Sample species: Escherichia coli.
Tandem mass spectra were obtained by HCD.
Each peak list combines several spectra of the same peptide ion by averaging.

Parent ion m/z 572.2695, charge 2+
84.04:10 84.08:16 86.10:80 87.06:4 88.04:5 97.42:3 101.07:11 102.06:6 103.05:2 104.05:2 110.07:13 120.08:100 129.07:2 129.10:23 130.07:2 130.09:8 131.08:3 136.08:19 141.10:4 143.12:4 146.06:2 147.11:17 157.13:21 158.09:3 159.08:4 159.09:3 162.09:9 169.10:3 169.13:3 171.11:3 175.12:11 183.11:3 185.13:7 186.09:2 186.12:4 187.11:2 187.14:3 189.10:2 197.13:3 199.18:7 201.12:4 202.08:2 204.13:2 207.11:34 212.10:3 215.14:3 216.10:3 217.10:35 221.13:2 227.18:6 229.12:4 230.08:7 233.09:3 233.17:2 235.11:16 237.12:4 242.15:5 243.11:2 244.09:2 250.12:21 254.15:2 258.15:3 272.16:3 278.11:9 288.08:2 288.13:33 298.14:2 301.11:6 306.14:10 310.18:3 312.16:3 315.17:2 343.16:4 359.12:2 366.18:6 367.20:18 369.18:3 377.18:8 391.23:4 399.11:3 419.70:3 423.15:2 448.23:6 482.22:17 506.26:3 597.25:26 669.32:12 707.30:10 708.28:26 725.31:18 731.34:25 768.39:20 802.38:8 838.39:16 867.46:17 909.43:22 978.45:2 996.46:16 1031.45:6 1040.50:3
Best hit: FSAIQN(+0.98)DGYK (very strong, 99%)
Theoretical neutral mass: 1142.5244 Da | Matched intensity: 67%
Interpreted peaks:
m/z 84.04: immonium Q-NH3
m/z 84.08: immonium K-NH3
m/z 86.10: immonium L/I
m/z 88.04: immonium D
m/z 101.07: immonium Q
m/z 120.08: immonium F
m/z 129.10: y1-H2O
m/z 130.09: y1-NH3
m/z 131.08: int SA-CO
m/z 136.08: immonium Y
m/z 147.11: y1
m/z 157.13: int AI-CO
m/z 159.08: int SA
m/z 185.13: int AI
m/z 207.11: a2
m/z 216.10: int QN(+0.98)-CO
m/z 217.10: b2-H2O
m/z 235.11: b2
m/z 242.15: int IQ
m/z 244.09: int QN(+0.98)
m/z 254.15: int SAI-H2O
m/z 272.16: int SAI
m/z 288.08: int N(+0.98)DG
m/z 288.13: b3-H2O
m/z 306.14: b3
m/z 310.18: y2
m/z 359.12: int QN(+0.98)D
m/z 367.20: y3
m/z 419.70: y7++
m/z 482.22: y4
m/z 597.25: y5
m/z 707.30: y6-H2O
m/z 708.28: y6-NH3
m/z 725.31: y6
m/z 838.39: y7
m/z 909.43: y8
m/z 978.45: y9-H2O
m/z 996.46: y9